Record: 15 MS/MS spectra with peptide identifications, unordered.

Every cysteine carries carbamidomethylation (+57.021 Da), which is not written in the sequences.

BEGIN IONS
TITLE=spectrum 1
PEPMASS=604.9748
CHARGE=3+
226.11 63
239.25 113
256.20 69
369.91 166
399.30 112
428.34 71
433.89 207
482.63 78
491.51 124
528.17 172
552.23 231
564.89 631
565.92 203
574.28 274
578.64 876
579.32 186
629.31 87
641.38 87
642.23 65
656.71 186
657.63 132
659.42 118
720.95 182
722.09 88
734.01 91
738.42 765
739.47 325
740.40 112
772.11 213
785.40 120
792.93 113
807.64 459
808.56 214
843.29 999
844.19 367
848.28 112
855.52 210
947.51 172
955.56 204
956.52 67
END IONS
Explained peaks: 399.30 y3 +SHR | 528.17 y4 +E | 641.38 y5 +L | 738.42 y6 +P | 369.91 y6++ | 433.89 y7++ +K | 491.51 y8++ +D | 656.71 y11++ +TTE | 772.11 y13++ +TE | 807.64 y14++ +A | 843.29 y15++ +A | 947.51 b9 | 739.47 y6 isotope
Sequence: KAATETTEDKPLESHR (99%)
Error: +0.7 ppm
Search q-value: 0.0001

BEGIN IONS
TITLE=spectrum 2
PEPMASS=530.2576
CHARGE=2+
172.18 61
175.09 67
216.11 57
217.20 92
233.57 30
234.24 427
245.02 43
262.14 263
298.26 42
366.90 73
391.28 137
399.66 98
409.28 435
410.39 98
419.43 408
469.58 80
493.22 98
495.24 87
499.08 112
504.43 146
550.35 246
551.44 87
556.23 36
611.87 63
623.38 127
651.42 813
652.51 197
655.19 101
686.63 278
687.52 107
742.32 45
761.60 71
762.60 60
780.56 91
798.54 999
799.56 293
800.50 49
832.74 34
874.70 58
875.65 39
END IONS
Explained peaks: 175.09 y1 +R | 419.43 y3 +PF | 550.35 y4 +M | 651.42 y5 +T | 798.54 y6 +F | 262.14 b2 +NF | 409.28 b3 +F | 391.28 b3-H2O | 493.22 b4-NH3 | 623.38 b5-H2O | 234.24 a2 | 410.39 b3 isotope | 551.44 y4 isotope | 652.51 y5 isotope | 799.56 y6 isotope
Sequence: NFFTMPFR (99%)
Error: -0.1 ppm
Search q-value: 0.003

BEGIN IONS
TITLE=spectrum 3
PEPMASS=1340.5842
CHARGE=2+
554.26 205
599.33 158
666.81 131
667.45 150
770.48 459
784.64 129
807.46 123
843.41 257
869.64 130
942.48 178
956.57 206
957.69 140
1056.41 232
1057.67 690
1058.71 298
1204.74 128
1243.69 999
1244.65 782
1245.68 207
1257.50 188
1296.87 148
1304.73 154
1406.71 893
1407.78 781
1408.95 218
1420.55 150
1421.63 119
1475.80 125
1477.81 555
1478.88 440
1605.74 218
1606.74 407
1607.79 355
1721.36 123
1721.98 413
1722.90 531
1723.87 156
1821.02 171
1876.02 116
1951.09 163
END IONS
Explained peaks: 770.48 y6 | 869.64 y7 +V | 956.57 y8 +S | 1057.67 y9 +T | 1243.69 y10 +W | 1406.71 y11 +Y | 1477.81 y12 +A | 1606.74 y13 +E | 1721.98 y14 +D | 1821.02 y15 +V | 599.33 b5-NH3 | 843.41 b7-NH3 | 942.48 b8-NH3 | 1056.41 b9-H2O | 1257.50 b11-NH3 | 1420.55 b12-NH3 | 1605.74 b13-H2O | 957.69 y8 isotope | 1058.71 y9 isotope | 1244.65 y10 isotope | 1407.78 y11 isotope | 1421.63 b12-NH3 isotope | 1478.88 y12 isotope | 1607.79 y13 isotope | 1722.90 y14 isotope
Sequence: QQTEEDEVDEAYWTSVSMLYEK (90%)
Error: +0.2 ppm
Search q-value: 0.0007

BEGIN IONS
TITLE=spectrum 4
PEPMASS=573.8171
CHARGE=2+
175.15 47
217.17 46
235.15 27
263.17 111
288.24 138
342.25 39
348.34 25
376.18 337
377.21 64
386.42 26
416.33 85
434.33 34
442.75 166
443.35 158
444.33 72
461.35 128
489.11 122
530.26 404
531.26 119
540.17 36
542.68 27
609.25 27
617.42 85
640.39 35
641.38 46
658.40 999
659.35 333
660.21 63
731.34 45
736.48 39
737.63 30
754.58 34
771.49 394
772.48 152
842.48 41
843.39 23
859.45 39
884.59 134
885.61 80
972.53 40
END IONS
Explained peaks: 175.15 y1 +R | 288.24 y2 +L | 416.33 y3 +Q | 530.26 y4 +N | 658.40 y5 +Q | 771.49 y6 +L | 386.42 y6++ | 884.59 y7 +L | 442.75 y7++ | 263.17 b2 +FD | 376.18 b3 +L | 617.42 b5 +LQ | 731.34 b6 +N | 859.45 b7 +Q | 972.53 b8 +L | 640.39 y5-H2O | 641.38 y5-NH3 | 842.48 b7-NH3 | 235.15 a2 | 348.34 a3 | 461.35 a4 | 377.21 b3 isotope | 531.26 y4 isotope | 659.35 y5 isotope | 772.48 y6 isotope | 843.39 b7-NH3 isotope | 885.61 y7 isotope
Sequence: FDLLQNQLR (99%)
Error: +0.3 ppm
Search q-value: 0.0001

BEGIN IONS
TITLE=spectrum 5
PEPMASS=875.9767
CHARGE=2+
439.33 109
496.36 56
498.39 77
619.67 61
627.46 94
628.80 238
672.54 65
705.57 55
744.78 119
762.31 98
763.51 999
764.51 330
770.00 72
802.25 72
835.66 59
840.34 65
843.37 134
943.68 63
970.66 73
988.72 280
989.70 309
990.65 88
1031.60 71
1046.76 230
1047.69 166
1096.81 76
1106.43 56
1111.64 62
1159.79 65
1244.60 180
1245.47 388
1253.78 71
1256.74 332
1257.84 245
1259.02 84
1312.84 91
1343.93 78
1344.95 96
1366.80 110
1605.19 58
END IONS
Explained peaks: 439.33 y3 +YEK | 763.51 y6 +PNI | 989.70 y8 +LI | 1046.76 y9 +G | 1159.79 y10 +I | 1256.74 y11 +P | 628.80 y11++ | 1343.93 y12 +S | 672.54 y12++ | 705.57 b6 | 762.31 b7 +G | 988.72 b9 +LI | 1312.84 b12 +PNI | 970.66 b9-H2O | 764.51 y6 isotope | 990.65 y8 isotope | 1047.69 y9 isotope | 1257.84 y11 isotope
Sequence: MIYSPIGLIPNIYEK (99%)
Error: +0.8 ppm
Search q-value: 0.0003

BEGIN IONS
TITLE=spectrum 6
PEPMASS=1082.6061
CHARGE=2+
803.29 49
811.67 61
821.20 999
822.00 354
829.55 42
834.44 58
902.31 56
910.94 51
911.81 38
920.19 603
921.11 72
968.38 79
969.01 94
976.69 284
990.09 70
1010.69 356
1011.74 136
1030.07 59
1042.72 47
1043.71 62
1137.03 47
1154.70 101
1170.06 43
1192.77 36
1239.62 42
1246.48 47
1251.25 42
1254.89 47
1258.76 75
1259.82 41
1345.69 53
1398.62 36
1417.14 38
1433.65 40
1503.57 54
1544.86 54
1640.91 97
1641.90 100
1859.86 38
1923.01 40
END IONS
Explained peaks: 1010.69 y9 | 1258.76 y11 +TF | 1640.91 y15 | 821.20 y15++ | 920.19 y17++ +PT | 976.69 y18++ +L | 1154.70 b11 | 1011.74 y9 isotope | 1259.82 y11 isotope | 1641.90 y15 isotope
Sequence: VLLPTPPSTTFPPSFPLQPK (90%)
Error: -0.2 ppm
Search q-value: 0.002

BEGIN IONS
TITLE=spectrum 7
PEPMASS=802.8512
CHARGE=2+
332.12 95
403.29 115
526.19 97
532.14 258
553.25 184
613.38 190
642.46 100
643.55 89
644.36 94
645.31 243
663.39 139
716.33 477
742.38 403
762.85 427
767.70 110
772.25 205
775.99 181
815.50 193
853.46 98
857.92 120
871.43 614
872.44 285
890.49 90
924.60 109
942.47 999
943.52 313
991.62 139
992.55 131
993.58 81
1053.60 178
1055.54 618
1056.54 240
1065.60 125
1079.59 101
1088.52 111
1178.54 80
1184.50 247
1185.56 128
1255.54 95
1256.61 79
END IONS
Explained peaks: 526.19 y4 | 613.38 y5 +S | 742.38 y6 +E | 871.43 y7 +E | 942.47 y8 +A | 1055.54 y9 +L | 1184.50 y10 +E | 1255.54 y11 +A | 663.39 b6 | 1079.59 b10 | 853.46 y7-H2O | 332.12 b3-H2O | 403.29 b4-H2O | 645.31 b6-H2O | 716.33 b7-H2O | 872.44 y7 isotope | 943.52 y8 isotope | 1056.54 y9 isotope | 1185.56 y10 isotope | 1256.61 y11 isotope
Sequence: EGYAELAEESYESK (99%)
Error: -0.7 ppm
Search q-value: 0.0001

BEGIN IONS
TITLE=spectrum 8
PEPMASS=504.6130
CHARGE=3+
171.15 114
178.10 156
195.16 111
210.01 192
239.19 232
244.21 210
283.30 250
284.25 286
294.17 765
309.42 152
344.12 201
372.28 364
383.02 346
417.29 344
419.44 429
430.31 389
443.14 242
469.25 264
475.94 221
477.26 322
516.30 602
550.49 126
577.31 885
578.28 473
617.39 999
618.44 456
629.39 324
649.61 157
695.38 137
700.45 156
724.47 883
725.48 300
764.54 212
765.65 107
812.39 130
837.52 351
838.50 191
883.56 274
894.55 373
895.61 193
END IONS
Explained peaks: 417.29 y3 +ELR | 516.30 y4 +V | 629.39 y5 +I | 700.45 y6 +A | 649.61 y11++ | 812.39 b7 | 883.56 b8 +A
Sequence: DVCNIPLAIVELR (90%)
Error: -0.4 ppm
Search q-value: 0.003

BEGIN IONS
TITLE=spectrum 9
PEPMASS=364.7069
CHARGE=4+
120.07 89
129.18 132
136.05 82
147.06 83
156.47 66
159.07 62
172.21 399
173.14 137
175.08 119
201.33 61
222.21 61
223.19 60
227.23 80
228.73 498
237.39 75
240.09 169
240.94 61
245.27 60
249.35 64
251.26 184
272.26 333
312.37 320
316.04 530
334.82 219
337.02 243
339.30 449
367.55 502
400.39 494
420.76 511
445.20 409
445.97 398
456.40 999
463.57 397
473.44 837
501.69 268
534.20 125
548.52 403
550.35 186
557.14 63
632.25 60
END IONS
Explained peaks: 147.06 y1 +K | 172.21 y3++ +PV | 245.27 y6+++ +RPH | 473.44 y8++ +PD | 316.04 y8+++ | 501.69 y9++ +G | 550.35 y10++ +P | 400.39 y11+++ +V | 129.18 y1-H2O | 240.09 b2-H2O | 367.55 y6++ or y10+++
Sequence: EKVPGPDRPHPVK (98%)
Error: -0.6 ppm
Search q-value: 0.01

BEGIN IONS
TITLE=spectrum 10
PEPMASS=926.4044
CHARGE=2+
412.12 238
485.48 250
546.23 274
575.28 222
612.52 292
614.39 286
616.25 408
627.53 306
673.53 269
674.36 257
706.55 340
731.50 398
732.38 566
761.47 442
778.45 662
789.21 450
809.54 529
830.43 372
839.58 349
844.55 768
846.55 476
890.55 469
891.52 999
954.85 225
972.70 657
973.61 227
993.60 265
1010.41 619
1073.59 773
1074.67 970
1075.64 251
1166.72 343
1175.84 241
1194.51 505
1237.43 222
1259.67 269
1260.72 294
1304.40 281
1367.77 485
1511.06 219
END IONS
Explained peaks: 485.48 y3 +FYR | 616.25 y4 +M | 731.50 y5 +D | 844.55 y6 +L | 972.70 y7 +Q | 1073.59 y8 +T | 1259.67 y9 +W | 809.54 y12++ +NDE | 1367.77 b11 | 575.28 b5-H2O | 761.47 b6-H2O | 973.61 y7 isotope
Sequence: SFNDEWTQLDMFYR (99%)
Error: +0.5 ppm
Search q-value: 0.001

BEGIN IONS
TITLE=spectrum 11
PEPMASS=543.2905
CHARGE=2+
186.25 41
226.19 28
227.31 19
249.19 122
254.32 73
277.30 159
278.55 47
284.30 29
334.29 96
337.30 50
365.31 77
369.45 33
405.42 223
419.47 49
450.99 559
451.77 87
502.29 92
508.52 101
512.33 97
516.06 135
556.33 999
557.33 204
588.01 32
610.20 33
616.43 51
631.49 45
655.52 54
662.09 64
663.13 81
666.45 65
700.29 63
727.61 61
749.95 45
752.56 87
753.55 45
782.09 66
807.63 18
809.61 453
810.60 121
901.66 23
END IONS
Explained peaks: 556.33 y6 | 655.52 y7 +V | 752.56 y8 +P | 809.61 y9 +G | 405.42 y9++ | 277.30 b2 +FE | 334.29 b3 +G | 512.33 b5-H2O | 666.45 b7-H2O | 249.19 a2 | 557.33 y6 isotope | 753.55 y8 isotope | 810.60 y9 isotope
Sequence: FEGPVPGGGLR (90%)
Error: -0.1 ppm
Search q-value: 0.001

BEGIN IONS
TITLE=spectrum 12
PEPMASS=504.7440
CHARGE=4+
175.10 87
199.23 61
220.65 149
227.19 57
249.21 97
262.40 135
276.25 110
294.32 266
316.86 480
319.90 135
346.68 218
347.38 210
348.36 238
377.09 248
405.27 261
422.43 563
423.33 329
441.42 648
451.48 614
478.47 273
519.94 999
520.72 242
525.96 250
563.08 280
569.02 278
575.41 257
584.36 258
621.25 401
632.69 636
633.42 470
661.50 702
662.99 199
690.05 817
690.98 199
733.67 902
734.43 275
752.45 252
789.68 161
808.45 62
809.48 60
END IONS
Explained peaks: 175.10 y1 +R | 316.86 y5++ | 451.48 y8++ +GPD | 519.94 y9++ +H | 584.36 y10++ +E | 422.43 y11+++ +P | 661.50 y12++ +G | 441.42 y12+++ | 690.05 y13++ +G | 733.67 y14++ +S | 294.32 b2 +RH | 319.90 b5++ +EQS | 348.36 b6++ +G | 752.45 b7 +G | 377.09 b7++ | 405.27 b3-H2O | 276.25 b2-H2O or b4++ | 575.41 y16+++ or y10-H2O++ | 632.69 y5 or y11++
Sequence: RHEQSGGPEHGPDRGPFR (99%)
Error: -0.1 ppm
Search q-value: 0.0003

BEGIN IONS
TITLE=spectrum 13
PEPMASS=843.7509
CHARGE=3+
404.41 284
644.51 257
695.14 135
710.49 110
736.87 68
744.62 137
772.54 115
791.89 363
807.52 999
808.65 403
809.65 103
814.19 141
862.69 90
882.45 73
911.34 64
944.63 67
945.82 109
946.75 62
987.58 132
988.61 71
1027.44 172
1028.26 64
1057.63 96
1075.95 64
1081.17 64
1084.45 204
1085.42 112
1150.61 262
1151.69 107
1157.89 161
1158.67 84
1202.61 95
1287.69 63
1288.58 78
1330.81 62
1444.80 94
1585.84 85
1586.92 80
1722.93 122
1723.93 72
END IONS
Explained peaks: 710.49 y6 | 807.52 y7 +P | 404.41 y7++ | 944.63 y8 +H | 1057.63 y9 +L | 945.82 y17++ | 1027.44 y18++ +Y | 1084.45 y19++ +N | 1157.89 y20++ +F | 772.54 y20+++ | 1585.84 b14 | 1722.93 b15 +H | 808.65 y7 isotope | 1586.92 b14 isotope | 1723.93 b15 isotope
Sequence: NTFNYNFRPSSSGLHPPNQVPR (90%)
Error: -0.0 ppm
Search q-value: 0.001

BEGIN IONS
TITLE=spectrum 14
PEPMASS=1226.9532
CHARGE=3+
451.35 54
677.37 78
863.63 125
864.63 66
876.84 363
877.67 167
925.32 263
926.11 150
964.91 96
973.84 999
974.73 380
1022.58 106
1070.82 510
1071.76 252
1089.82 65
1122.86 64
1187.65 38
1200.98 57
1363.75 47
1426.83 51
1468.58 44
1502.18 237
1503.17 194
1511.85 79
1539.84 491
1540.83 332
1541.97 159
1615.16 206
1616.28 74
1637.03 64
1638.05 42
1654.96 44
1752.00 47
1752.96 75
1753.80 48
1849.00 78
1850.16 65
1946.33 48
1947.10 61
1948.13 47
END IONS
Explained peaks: 1363.75 y12 | 1654.96 y15 +PGH | 1752.00 y16 +P | 876.84 y16++ | 1849.00 y17 +P | 925.32 y17++ | 973.84 y18++ +P | 1070.82 y20++ +PP | 1502.18 y28++ | 1615.16 y30++ +PE | 1122.86 y31+++ +H | 451.35 b4 | 677.37 b6 +PE | 1426.83 b13 | 1539.84 b14 +L | 1637.03 b15 +P | 1468.58 b28++ | 1752.96 b33++ | 1511.85 a14 | 964.91 b18++ or y18-H2O++ | 1540.83 b14 isotope | 1638.05 b15 isotope | 1850.16 y17 isotope
Sequence: [Acetyl]-AAEHPEPPKGELQLPPPPPPGHYGAWAAQELQAR (90%)
Error: -0.0 ppm
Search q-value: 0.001

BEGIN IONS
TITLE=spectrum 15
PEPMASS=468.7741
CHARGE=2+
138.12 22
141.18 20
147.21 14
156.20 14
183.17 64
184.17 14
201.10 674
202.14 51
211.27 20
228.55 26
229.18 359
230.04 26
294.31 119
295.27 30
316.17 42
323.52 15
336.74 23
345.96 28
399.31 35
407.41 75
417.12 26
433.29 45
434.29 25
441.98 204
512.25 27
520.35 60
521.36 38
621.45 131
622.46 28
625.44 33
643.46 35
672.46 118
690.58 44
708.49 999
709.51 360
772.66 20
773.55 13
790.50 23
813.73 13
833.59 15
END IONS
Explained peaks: 147.21 y1 +K | 294.31 y2 +F | 407.41 y3 +I | 520.35 y4 +L | 621.45 y5 +T | 708.49 y6 +S | 229.18 b2 +DL | 316.17 b3 +S | 417.12 b4 +T | 643.46 b6 +LI | 790.50 b7 +F | 690.58 y6-H2O | 399.31 b4-H2O | 512.25 b5-H2O | 625.44 b6-H2O | 201.10 a2 | 622.46 y5 isotope | 709.51 y6 isotope
Sequence: DLSTLIFK (99%)
Error: +0.9 ppm
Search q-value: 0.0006

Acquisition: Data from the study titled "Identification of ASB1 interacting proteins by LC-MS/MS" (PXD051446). The sample originates from Mus musculus. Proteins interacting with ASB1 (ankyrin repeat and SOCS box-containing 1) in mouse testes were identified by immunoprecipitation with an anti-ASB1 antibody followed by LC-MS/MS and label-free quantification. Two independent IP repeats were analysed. Anti-ASB1 immunoprecipitation from testis lysate with protein A/G beads, SDS-PAGE, in-gel reduction, alkylation and tryptic digestion, StageTip desalting; LTQ Orbitrap Velos, CID with ion trap MS/MS, label-free quantification. Digestion was done with trypsin. MS/MS acquired on LTQ Orbitrap Velos. Fragments were measured at unit resolution, so match them within 0.5 m/z.